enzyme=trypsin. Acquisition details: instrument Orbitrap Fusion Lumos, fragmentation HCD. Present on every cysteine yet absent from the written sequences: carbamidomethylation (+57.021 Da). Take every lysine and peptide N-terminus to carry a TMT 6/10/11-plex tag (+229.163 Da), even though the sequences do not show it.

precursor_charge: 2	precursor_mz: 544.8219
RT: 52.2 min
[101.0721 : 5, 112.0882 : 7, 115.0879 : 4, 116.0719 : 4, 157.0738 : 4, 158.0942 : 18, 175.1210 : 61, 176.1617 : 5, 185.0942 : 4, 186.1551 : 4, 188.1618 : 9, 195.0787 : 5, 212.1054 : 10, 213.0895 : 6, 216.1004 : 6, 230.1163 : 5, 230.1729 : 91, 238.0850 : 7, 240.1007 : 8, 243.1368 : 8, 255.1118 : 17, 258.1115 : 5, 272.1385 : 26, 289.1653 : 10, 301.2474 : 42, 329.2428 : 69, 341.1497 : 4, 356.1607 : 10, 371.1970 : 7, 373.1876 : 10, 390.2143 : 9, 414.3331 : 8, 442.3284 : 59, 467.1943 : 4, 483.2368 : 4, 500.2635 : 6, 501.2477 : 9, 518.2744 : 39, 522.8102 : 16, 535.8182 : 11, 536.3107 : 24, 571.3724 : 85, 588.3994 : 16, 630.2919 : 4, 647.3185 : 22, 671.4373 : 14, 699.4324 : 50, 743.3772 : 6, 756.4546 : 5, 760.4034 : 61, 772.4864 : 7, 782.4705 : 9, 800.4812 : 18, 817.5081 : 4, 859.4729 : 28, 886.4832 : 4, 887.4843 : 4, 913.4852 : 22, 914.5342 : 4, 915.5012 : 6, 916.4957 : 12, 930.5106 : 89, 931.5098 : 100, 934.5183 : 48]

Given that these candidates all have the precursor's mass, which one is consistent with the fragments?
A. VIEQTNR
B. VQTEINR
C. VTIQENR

Option A.

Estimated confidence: confident
Marked peaks: immonium Q 101.0721; immonium R-NH3 112.0882; y1-NH3 158.0942; y1 175.1210; internal QT-H2O 212.1054; internal TN 216.1004; internal QT 230.1163; intact tag 230.1729; internal EQ-H2O 240.1007; internal IE 243.1368; internal EQ 258.1115; y2-NH3 272.1385; y2 289.1653; a1 301.2474; b1 329.2428; internal IEQ 371.1970; y3-NH3 373.1876; y3 390.2143; a2 414.3331; b2 442.3284; y4-H2O 500.2635; y4-NH3 501.2477; y4 518.2744; precursor-H2O^2+ 535.8182; precursor-NH3^2+ 536.3107; b3 571.3724; y5-NH3 630.2919; y5 647.3185; a4 671.4373; b4 699.4324; y6-NH3 743.3772; y6 760.4034; a5 772.4864; b5-H2O 782.4705; b5 800.4812; b6 914.5342